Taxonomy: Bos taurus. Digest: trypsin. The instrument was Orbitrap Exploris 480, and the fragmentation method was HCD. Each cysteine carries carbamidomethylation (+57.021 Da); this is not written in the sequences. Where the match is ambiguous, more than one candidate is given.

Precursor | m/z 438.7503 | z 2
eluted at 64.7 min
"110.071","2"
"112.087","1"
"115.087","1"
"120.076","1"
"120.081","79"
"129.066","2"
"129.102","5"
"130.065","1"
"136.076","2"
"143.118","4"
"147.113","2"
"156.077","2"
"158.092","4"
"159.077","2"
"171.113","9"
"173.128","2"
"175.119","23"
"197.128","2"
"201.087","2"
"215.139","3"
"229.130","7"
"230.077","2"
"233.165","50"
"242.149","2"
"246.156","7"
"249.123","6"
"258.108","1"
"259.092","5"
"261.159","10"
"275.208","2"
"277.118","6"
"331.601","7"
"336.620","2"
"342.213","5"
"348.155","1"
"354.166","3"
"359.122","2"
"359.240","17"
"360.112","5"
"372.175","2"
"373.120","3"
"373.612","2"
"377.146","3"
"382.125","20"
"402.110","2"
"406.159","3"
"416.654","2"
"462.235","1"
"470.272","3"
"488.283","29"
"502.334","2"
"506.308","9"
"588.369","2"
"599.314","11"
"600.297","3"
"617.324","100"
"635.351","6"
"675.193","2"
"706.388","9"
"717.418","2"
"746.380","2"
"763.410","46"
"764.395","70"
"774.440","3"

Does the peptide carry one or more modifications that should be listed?
Negative.

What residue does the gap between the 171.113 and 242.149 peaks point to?
Subtraction gives 71.036, which matches the residue mass of alanine (A) (71.037).

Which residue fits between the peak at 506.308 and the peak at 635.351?
Difference 129.043, in line with glutamate (E) (residue mass 129.043).

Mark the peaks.
175.119 → y_1+
246.156 → y_2+
359.240 → y_3+
506.308 → y_4+
635.351 → y_5+
706.388 → y_6+
763.410 → y_7+
171.113 → b_2+
242.149 → b_3+
158.092 → y_1-NH3+
229.130 → y_2-NH3+
342.213 → y_3-NH3+
746.380 → y_7-NH3+
143.118 → a_2+
258.108 → internal-GAE
348.155 → internal-AEF
112.087 → imm. R-NH3
120.081 → imm. F

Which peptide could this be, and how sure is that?
IGAEFLAR
Chance of being right: 0.99
Alternative assignments: none

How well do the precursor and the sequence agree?
Compared with the calculated m/z (438.7505), the error amounts to -0.5 ppm.

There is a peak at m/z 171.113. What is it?
m/z 171.113 is assigned as b_2+, that is, the first 2 residues (IG), charge 1+.

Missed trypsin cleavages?
Zero missed sites.